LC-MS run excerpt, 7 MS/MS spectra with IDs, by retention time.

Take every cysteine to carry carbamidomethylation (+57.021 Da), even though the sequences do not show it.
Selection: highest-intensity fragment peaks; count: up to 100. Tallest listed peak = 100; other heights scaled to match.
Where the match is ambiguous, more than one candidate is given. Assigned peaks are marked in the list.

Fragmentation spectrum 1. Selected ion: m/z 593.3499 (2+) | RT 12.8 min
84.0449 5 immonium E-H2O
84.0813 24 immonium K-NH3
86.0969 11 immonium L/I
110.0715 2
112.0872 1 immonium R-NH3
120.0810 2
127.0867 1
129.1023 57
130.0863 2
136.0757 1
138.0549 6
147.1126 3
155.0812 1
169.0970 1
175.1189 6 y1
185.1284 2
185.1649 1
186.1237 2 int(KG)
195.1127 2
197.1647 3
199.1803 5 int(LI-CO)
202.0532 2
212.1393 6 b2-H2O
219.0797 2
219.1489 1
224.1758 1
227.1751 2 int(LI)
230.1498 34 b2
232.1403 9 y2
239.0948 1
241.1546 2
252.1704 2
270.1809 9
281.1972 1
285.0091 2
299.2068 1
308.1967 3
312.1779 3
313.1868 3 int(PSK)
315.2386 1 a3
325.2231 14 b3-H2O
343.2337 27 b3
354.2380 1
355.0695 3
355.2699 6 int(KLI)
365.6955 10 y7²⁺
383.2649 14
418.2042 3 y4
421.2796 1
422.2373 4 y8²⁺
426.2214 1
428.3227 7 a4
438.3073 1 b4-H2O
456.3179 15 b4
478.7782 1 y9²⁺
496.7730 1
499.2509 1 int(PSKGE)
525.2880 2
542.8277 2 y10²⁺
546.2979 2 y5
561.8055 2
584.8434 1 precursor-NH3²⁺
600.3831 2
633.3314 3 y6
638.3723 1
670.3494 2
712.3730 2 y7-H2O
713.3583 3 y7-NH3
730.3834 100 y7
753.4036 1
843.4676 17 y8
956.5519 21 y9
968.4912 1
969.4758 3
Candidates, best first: {"TKLIPSKGEGR": "very strong"}
Protein match: Tyrosine--tRNA ligase (tyrS, A3DDC9)
Location: 351-361
Measured neutral mass: 1184.685 Da
Probably co-isolated: AM[+15.9949]SENIVNHR (2+), giving b2 = 219.0797 | y2 = 312.1779 | y3 = 426.2214 | y4 = 525.2880 | y5 = 638.3723 | y8 = 968.4912

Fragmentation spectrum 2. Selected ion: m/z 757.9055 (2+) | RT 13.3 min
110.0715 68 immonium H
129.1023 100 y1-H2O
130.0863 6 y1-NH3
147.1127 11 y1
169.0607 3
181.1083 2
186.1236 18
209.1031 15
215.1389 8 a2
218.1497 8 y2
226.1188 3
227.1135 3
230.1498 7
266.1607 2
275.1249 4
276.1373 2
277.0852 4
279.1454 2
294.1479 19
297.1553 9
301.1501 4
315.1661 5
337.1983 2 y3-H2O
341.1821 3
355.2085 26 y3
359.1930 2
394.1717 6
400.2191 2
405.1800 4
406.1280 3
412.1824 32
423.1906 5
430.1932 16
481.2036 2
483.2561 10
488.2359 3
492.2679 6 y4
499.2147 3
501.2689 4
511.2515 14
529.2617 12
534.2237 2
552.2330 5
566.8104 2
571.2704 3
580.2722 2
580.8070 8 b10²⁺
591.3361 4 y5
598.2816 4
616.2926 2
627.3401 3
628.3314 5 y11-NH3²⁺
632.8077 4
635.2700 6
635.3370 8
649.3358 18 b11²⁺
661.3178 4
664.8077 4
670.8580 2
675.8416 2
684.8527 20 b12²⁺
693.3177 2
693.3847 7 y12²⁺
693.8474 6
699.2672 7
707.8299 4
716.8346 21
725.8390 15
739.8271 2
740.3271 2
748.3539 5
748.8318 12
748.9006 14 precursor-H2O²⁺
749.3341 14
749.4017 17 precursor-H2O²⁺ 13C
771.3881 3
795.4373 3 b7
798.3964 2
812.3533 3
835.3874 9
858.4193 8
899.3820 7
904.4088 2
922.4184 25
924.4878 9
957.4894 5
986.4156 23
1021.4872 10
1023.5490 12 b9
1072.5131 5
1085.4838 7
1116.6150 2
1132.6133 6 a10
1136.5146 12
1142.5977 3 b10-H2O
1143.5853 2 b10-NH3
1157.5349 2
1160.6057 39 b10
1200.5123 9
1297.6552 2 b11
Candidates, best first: {"ELPARVEEVHHAK": "very strong"}
Protein match: Sulfide dehydrogenase (Flavoprotein) subunit SudA (SAMN05660923_01988, A0A1H3A538)
Location: 315-327
Measured neutral mass: 1513.796 Da
Probably co-isolated: EGKDVSSLM[+15.9949]EEM[+15.9949]K (2+), giving y2 = 294.1479 | b3 = 315.1661 | y3 = 423.1906 | b4 = 430.1932 | b5 = 529.2617 | y4 = 552.2330 | b6 = 616.2926 | y5 = 699.2672 | y6 = 812.3533 | y7 = 899.3820 | y8 = 986.4156 | y9 = 1085.4838 | y10 = 1200.5123

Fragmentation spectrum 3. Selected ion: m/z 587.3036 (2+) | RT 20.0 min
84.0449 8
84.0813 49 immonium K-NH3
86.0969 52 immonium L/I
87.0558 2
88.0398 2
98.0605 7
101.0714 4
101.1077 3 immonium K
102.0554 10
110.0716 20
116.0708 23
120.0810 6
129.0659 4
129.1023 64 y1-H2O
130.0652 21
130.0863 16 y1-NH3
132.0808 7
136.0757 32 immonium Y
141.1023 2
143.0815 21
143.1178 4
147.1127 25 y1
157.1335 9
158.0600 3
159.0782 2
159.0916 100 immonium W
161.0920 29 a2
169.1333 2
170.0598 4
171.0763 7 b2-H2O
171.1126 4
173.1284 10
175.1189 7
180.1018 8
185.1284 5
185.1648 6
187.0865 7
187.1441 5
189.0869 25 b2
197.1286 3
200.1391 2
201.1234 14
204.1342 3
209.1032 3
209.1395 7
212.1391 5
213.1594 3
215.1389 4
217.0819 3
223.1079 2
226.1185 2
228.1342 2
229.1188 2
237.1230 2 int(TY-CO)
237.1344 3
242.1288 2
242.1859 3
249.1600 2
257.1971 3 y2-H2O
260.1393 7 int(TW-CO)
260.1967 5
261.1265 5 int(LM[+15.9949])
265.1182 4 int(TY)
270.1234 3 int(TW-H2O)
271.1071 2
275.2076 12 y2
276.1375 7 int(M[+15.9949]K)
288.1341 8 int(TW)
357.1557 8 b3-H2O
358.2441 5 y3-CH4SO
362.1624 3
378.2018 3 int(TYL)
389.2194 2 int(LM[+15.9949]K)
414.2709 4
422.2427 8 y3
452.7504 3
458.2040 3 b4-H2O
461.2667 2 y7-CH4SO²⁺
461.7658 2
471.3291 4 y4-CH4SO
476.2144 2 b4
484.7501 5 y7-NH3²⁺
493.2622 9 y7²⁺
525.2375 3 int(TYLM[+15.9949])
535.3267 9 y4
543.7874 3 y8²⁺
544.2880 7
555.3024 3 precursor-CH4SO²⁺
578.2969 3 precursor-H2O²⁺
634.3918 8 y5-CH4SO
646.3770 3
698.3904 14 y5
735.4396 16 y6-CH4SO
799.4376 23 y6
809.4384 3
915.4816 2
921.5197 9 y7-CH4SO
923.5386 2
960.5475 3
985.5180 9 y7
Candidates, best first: {"STWTYLM[+15.9949]KK": "very strong"}
Protein match: Glycogen synthase (glgA, A3DC42)
Location: 447-455
Measured neutral mass: 1172.593 Da

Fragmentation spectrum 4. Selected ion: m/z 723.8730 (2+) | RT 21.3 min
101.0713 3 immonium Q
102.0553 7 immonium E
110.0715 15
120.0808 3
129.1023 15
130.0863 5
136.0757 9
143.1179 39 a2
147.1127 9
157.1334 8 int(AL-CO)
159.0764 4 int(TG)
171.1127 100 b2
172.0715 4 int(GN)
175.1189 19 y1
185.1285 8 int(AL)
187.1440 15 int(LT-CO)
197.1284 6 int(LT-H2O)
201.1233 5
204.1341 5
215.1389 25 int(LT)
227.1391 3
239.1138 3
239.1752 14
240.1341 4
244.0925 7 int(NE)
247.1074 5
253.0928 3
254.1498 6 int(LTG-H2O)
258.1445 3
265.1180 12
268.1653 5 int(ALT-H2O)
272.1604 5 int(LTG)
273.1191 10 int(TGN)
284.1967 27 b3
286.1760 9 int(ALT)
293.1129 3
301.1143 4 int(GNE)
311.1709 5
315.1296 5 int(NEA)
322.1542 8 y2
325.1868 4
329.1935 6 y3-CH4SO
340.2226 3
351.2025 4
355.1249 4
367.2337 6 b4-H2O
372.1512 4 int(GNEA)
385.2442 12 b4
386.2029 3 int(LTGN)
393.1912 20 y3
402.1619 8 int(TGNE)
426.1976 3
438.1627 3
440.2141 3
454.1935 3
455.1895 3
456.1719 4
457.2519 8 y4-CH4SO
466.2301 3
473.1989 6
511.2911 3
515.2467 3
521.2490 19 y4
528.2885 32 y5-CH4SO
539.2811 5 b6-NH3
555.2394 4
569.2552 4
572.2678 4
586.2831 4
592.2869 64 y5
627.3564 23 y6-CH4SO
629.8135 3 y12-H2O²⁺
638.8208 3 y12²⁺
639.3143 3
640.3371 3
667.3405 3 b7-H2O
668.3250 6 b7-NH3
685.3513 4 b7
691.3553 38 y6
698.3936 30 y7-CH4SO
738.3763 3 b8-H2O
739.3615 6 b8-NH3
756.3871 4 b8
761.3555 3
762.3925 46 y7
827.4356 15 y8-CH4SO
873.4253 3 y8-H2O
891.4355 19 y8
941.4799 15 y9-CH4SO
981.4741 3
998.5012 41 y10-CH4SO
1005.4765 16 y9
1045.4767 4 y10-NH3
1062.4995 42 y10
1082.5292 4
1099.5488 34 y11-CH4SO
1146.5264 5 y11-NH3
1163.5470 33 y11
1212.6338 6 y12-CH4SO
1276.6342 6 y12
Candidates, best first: {"VALTGNEAVAQAM[+15.9949]R": "very strong"}
Protein match: Pyruvate synthase subunit PorA (porA, F4LRY4)
Location: 5-18
Measured neutral mass: 1445.731 Da

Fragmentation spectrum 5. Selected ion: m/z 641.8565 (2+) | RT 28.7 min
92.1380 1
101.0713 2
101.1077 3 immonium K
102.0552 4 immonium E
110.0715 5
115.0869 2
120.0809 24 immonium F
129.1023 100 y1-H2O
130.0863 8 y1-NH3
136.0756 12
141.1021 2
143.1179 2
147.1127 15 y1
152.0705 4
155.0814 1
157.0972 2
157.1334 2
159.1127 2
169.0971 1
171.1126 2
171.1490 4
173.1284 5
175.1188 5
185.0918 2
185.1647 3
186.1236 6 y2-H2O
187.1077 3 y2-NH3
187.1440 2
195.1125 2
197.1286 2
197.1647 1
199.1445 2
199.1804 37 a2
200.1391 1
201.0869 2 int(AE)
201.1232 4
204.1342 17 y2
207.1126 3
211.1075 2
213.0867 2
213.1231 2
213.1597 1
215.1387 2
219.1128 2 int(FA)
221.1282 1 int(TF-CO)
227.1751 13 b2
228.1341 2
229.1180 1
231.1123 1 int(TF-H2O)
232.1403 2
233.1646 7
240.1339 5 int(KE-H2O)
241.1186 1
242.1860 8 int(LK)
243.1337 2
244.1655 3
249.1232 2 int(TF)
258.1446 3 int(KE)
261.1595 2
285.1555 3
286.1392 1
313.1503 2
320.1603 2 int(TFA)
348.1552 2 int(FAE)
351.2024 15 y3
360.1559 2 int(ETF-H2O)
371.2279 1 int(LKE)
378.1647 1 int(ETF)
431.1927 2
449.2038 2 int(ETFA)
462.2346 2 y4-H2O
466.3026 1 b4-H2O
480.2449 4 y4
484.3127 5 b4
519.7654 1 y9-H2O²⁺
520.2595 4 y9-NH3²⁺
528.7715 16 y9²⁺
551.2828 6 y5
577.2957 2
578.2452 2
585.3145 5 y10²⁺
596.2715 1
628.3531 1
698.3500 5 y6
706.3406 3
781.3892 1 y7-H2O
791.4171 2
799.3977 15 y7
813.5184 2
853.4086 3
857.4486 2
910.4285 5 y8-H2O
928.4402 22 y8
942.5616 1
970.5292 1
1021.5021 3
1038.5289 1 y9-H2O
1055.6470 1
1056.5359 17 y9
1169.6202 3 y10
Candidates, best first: {"ILKETFAEFGK": "very strong"}
Protein match: MotA/TolQ/ExbB proton channel domain-containing protein (Cthe_0320, A3DC79)
Location: 217-227
Measured neutral mass: 1281.698 Da

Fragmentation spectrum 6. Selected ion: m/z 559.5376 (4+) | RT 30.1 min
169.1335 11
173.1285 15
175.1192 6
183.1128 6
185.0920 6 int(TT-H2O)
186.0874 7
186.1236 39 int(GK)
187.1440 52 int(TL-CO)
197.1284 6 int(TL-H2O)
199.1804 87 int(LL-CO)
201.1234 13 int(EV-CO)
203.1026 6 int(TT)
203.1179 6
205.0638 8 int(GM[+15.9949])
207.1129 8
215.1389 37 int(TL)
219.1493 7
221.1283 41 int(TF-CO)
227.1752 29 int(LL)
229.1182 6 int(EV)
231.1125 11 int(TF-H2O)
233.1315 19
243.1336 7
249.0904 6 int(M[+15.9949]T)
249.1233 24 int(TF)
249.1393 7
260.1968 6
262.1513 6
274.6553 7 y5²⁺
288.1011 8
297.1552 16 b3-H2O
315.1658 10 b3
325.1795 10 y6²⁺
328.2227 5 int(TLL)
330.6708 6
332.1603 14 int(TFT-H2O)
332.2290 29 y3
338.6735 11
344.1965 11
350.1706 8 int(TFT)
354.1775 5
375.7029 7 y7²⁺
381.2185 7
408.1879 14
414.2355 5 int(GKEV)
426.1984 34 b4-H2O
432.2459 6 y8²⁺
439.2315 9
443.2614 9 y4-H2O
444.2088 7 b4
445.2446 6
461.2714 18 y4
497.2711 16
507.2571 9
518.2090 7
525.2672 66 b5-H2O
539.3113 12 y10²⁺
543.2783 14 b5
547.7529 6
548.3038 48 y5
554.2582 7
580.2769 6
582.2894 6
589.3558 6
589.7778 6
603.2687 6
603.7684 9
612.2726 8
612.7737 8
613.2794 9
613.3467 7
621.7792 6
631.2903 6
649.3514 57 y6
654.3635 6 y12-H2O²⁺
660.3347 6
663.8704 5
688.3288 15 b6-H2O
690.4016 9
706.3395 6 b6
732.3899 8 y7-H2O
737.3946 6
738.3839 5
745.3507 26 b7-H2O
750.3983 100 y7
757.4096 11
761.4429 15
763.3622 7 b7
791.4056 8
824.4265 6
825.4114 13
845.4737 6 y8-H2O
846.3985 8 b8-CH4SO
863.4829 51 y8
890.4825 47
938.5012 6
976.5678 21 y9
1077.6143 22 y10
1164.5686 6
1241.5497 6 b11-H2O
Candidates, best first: {"EGKEVYGM[+15.9949]TFTLLTTSEGKK": "very strong"}
Protein match: Tyrosine--tRNA ligase (tyrS, A3DDC9)
Location: 209-228
Measured neutral mass: 2234.121 Da

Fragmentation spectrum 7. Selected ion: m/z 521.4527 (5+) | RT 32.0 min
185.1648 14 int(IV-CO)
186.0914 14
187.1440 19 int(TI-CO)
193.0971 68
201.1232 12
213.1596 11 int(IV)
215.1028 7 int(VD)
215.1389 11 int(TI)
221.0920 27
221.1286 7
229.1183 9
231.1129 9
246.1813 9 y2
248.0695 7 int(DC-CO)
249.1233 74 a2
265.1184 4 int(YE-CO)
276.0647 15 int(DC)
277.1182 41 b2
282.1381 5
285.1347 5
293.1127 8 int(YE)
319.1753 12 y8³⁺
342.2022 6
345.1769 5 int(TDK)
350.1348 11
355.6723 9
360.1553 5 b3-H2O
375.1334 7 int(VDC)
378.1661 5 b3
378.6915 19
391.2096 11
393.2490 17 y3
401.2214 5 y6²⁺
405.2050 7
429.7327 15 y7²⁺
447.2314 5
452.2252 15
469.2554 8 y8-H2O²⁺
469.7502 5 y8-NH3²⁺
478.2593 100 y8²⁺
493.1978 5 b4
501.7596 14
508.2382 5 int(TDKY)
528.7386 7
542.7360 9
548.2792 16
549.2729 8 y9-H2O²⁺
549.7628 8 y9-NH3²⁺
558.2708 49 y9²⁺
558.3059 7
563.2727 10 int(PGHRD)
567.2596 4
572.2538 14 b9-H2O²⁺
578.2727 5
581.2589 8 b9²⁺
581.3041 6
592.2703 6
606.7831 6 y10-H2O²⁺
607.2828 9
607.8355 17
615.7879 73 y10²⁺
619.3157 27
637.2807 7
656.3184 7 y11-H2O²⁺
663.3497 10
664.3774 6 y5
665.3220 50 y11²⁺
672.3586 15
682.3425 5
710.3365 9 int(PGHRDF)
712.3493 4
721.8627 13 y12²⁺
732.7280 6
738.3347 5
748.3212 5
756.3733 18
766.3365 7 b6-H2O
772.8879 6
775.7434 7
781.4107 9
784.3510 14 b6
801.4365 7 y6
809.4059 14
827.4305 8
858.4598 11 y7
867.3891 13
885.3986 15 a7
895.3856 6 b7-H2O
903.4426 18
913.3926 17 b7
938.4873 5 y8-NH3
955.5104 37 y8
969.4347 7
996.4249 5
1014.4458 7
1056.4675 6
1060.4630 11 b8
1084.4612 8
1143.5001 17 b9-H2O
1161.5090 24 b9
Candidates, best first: {"FETDKYEFTIVDCPGHRDFVK": "very strong"}
Protein match: Elongation factor 1-alpha (tuf, O27132)
Location: 70-90
Measured neutral mass: 2602.227 Da

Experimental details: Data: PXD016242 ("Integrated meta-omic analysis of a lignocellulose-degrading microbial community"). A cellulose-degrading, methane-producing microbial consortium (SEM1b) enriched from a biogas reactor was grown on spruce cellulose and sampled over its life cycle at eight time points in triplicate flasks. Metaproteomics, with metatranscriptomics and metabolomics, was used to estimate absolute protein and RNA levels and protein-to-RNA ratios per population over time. Sample conditions: organism: SEM1b microbial consortium (Ruminiclostridium thermocellum, Coprothermobacter proteolyticus, Methanothermobacter thermautotrophicus and others); material: cells from culture; medium: spruce cellulose medium; time: 23 h. Proteins were subjected to digestion with trypsin. Instrument: Q Exactive (fragmentation by HCD).